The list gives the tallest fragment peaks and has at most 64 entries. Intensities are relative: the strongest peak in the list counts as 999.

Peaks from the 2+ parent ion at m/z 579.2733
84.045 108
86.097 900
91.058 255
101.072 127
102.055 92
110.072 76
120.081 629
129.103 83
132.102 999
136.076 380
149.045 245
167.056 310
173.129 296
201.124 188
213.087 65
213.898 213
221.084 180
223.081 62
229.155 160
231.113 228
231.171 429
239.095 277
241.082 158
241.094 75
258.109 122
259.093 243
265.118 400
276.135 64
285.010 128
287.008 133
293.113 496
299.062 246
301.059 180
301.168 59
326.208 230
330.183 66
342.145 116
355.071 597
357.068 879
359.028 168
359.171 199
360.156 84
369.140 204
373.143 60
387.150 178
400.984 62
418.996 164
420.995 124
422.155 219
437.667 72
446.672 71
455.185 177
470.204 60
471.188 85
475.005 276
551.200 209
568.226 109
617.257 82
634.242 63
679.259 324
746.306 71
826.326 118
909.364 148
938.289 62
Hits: {"YEEEQFTVL": "99%"}
Monoisotopic mass: 1156.5288 Da | Error: +2.8 ppm | Intensity explained: 43% | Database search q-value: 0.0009 | Source protein: Ribosomal biogenesis protein LAS1L (LAS1L, Q9Y4W2) | Position in protein: 276-284 | Taxon: Homo sapiens | Stretches of unproven order: Y1-E2
Ions assigned:
84.045 108 immonium E-H2O
86.097 900 immonium L/I
91.058 255 unknown
101.072 127 immonium Q
102.055 92 immonium E
110.072 76 unknown
120.081 629 immonium F
129.103 83 unknown
132.102 999 y1
136.076 380 immonium Y
149.045 245 unknown
167.056 310 unknown
173.129 296 unknown
201.124 188 unknown
213.087 65 unknown
213.898 213 unknown
221.084 180 unknown
223.081 62 unknown
229.155 160 unknown
231.113 228 unknown
231.171 429 y2
239.095 277 unknown
241.082 158 unknown
241.094 75 unknown
258.109 122 unknown
259.093 243 unknown
265.118 400 a2
276.135 64 unknown
285.010 128 unknown
287.008 133 unknown
293.113 496 b2
299.062 246 unknown
301.059 180 unknown
301.168 59 unknown
326.208 230 unknown
330.183 66 unknown
342.145 116 unknown
355.071 597 unknown
357.068 879 unknown
359.028 168 unknown
359.171 199 unknown
360.156 84 unknown
369.140 204 int. EEQ-H2O
373.143 60 unknown
387.150 178 int. EEQ
400.984 62 unknown
418.996 164 unknown
420.995 124 unknown
422.155 219 b3
437.667 72 unknown
446.672 71 unknown
455.185 177 unknown
470.204 60 unknown
471.188 85 unknown
475.005 276 unknown
551.200 209 b4
568.226 109 unknown
617.257 82 unknown
634.242 63 unknown
679.259 324 b5
746.306 71 unknown
826.326 118 b6
909.364 148 b7-H2O
938.289 62 unknown

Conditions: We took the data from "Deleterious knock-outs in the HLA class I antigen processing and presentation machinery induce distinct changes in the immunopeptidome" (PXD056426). Organism(s): Homo sapiens. These are peptides measured without any protease digest. Fragmentation by HCD; spectra measured on Q Exactive HF.